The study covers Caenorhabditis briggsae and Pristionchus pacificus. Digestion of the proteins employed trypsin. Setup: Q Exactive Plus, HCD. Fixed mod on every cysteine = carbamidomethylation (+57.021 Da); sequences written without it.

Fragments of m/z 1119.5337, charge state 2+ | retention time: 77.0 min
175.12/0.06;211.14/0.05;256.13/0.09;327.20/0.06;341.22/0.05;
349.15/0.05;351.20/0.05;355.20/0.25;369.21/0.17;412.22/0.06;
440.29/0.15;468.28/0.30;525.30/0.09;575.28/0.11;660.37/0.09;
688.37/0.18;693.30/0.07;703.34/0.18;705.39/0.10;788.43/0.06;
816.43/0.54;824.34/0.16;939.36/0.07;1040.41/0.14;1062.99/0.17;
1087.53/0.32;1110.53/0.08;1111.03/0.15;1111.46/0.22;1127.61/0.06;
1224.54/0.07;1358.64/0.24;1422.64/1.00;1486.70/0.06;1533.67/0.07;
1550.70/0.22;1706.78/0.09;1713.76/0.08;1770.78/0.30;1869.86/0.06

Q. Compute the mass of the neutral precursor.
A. Mass (neutral) 2237.053 Da, computed as (m/z − 1.00728) × 2.

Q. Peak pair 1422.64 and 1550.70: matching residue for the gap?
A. The residue mass of glutamine (Q) is 128.06, which matches the gap of 128.06.

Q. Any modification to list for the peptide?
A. Reportable modification: yes; oxidation on M18.

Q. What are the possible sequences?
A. IPSAVGYQPTLATDMGGM(ox)QER
Confidence: fairly high, 95%

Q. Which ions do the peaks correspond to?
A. {"y1": 175.12, "b2": 211.14, "int PSA": 256.13, "a4": 341.22, "int GYQ": 349.15, "b4-H2O": 351.20, "int PSAV": 355.20, "b4": 369.21, "int PSAVG": 412.22, "a5": 440.29, "b5": 468.28, "b6": 525.30, "int PSAVGY": 575.28, "a7": 660.37, "b7": 688.37, "y6": 693.30, "a8": 788.43, "b8": 816.43, "y7": 824.34, "y8": 939.36, "y9": 1040.41, "y20 2+": 1062.99, "precursor-CH4SO 2+": 1087.53, "precursor-H2O 2+": 1110.53, "precursor-NH3 2+": 1111.03, "b11": 1127.61, "y11": 1224.54, "y13-CH4SO": 1358.64, "y13": 1422.64, "y14-CH4SO": 1486.70, "y14-NH3": 1533.67, "y14": 1550.70, "y16-CH4SO": 1706.78, "y15": 1713.76, "y16": 1770.78, "y17": 1869.86}

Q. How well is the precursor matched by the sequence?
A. m/z (calc) = 1119.5301; error = +3.2 ppm.